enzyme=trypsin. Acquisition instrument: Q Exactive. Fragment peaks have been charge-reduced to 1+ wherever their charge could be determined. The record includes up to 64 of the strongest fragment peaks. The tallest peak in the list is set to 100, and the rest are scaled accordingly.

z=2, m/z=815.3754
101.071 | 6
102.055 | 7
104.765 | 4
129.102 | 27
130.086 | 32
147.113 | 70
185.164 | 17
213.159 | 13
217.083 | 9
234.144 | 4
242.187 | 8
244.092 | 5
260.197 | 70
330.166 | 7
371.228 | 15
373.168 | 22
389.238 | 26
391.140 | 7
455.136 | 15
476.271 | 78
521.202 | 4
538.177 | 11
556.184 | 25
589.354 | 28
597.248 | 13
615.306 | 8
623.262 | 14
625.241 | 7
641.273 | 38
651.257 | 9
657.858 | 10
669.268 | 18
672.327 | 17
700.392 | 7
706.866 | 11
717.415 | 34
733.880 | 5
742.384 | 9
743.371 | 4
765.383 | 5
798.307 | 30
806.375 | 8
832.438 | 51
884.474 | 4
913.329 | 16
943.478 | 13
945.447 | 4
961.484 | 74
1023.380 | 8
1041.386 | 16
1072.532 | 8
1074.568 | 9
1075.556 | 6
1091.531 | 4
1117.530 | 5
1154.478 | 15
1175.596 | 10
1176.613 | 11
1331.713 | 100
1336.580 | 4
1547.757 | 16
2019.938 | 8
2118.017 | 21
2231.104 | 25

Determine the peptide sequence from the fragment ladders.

The precursor appears at m/z 815.3754 with charge 2+; its neutral mass is 1628.736 Da.

Starting from water plus a proton (19.018), the y series reads from the C-terminus:
y1 147.113: +128.095 = K
y2 260.197: +113.084 = L/I
y3 389.238: +129.041 = E
y4 476.271: +87.033 = S
y5 589.354: +113.083 = L/I
y6 717.415: +128.061 = Q
y7 832.438: +115.023 = D
y8 961.484: +129.046 = E
y9 1074.568: +113.084 = L/I
y10 1175.596: +101.028 = T
y11 1331.713: +156.117 = R
Subtract the last y ion from the whole peptide (MH+): 298.03 = a gap that this step does not resolve

Reading the b ions from the N-terminus, with a proton (1.007) as the start:
b? 455.136: +454.129 = a gap that this step does not resolve
b? 556.184: +101.048 = T
b? 669.268: +113.084 = L/I
b? 798.307: +129.039 = E
b? 913.329: +115.022 = D
b? 1041.386: +128.057 = Q
b? 1154.478: +113.092 = L/I

Partial sequence: [gap 298.03]RTLEDQLSELK. I and L are not distinguished.

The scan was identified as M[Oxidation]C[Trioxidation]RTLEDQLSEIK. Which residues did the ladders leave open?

Gap 298.03 -> M[Oxidation]C[Trioxidation] (298.029)
Calculated mass 1628.739 Da; observed 1628.736 Da.

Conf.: fairly high, 90%
Annotation: {"1331.713": "y11", "476.271": "y4", "961.484": "y8", "260.197": "y2", "147.113": "y1", "832.438": "y7", "641.273": "a5", "717.415": "y6", "130.086": "y1-17", "798.307": "b6", "589.354": "y5", "129.102": "y1-18", "389.238": "y3", "556.184": "b4", "669.268": "b5", "1041.386": "b8", "913.329": "b7", "371.228": "y3-18", "1154.478": "b9", "455.136": "b3", "943.478": "y8-18", "538.177": "b4-18", "1175.596": "y10", "651.257": "b5-18", "1074.568": "y9", "217.083": "int(SE)", "242.187": "y2-18", "806.375": "precursor-18^2", "1023.380": "b8-18", "391.140": "b6-17^2", "102.055": "Imm-E", "330.166": "int(LSE)", "700.392": "y6-17", "101.071": "Imm-Q", "244.092": "int(DQ)", "521.202": "b8^2"}